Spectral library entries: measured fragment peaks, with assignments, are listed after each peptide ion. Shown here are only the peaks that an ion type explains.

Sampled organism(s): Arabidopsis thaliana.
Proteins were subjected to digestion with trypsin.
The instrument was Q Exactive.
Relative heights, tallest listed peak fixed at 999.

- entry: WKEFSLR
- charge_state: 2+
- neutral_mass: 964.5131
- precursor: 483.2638
Mass	Relative	Ion
84.045	32	immonium E-H2O
84.082	572	immonium K-NH3
86.097	341	immonium L/I
112.087	31	immonium R-NH3
120.081	609	immonium F
158.093	67	y1-NH3
159.092	999	immonium W
173.128	13	internal SL-CO
175.119	399	y1
201.123	32	internal SL
298.155	187	b2-NH3
358.208	28	y3-NH3
375.235	56	y3
522.303	414	y4
633.337	56	y5-H2O
651.346	918	y5
779.440	273	y6
Chance of being right: 0.99